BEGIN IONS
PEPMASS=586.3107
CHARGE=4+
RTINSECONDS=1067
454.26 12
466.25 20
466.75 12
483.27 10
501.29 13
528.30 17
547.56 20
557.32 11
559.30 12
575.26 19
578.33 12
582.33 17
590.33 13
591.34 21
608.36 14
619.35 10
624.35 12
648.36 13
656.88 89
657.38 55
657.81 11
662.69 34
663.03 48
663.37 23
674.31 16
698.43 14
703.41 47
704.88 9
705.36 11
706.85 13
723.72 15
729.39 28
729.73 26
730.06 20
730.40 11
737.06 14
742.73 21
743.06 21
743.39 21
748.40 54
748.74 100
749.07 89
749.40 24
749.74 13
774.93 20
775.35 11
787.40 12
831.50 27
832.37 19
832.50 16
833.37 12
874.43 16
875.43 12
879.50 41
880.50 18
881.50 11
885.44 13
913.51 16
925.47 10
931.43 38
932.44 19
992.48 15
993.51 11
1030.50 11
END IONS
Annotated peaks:
mz,ion
590.33,y5
703.41,y6
831.50,y7
608.36,y12++
656.88,y13++
774.93,y15++
663.03,y19+++
748.74,y22+++
931.43,b9
1030.50,b10
454.26,b5-H2O
706.85,b15++ or y14++
913.51,y8-NH3 or b9-H2O
832.37,y7 isotope
932.44,b9 isotope
Rank 1: VGSLDNAHHVPGGGNVKIDSQKL - 0.99
Modifications: none
Calculated monoisotopic mass: 2341.2139 Da
Share of listed intensity explained: 34%
Backbone bonds with an ion: 9 of 22
Protein: Microtubule-associated protein 2 (MAP2, P11137)
Residues the ladder does not order: G2-L4, D5-H8, G12-V16, D19-L23

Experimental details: Sample origin: Homo sapiens. Retina homogenised, reduced/alkylated, in-solution digestion with trypsin, chymotrypsin or LysC+AspN; Evosep One C18 (30 samples/day), timsTOF Pro 2, positive mode dda-PASEF. Recorded for this sample: material: neural retina; clinical group: healthy (no visual impairment). Protease: chymotrypsin. The peptides were measured on timsTOF Pro 2. Fragments were measured at unit resolution, so match them within 0.5 m/z.